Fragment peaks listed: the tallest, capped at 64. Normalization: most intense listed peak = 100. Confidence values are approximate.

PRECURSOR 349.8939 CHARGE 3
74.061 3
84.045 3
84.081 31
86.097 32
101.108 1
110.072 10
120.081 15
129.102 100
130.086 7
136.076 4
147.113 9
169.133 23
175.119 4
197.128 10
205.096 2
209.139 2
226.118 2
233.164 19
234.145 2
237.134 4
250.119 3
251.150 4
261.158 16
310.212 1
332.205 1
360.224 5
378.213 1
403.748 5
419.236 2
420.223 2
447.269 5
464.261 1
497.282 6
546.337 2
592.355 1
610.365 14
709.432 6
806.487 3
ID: IKPVLHVNK (0.99)
Molecular formula: C49H86N14O11
Monoisotopic mass: 1046.6600 Da
Precursor mass error: -0.2 ppm
Backbone bonds with an ion: 7 of 8
Organism: Plasmodium berghei
Measured neutral mass: 1046.660 Da
Fragment ions:
74.061 3 [y1²⁺]
84.045 3 [?]
84.081 31 [Imm-K-NH3]
86.097 32 [Imm-L/I]
101.108 1 [Imm-K]
110.072 10 [Imm-H]
120.081 15 [?]
129.102 100 [y1-H2O]
130.086 7 [y1-NH3]
136.076 4 [?]
147.113 9 [y1]
169.133 23 [?]
175.119 4 [?]
197.128 10 [?]
205.096 2 [?]
209.139 2 [?]
226.118 2 [?]
233.164 19 [?]
234.145 2 [?]
237.134 4 [?]
250.119 3 [?]
251.150 4 [?]
261.158 16 [y2]
310.212 1 [internal-PVL]
332.205 1 [?]
360.224 5 [y3]
378.213 1 [?]
403.748 5 [y7²⁺]
419.236 2 [?]
420.223 2 [?]
447.269 5 [internal-PVLH]
464.261 1 [internal-LHVN]
497.282 6 [y4]
546.337 2 [internal-PVLHV]
592.355 1 [?]
610.365 14 [y5]
709.432 6 [y6]
806.487 3 [y7]

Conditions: Enzyme: trypsin. Data acquired on Q Exactive Plus.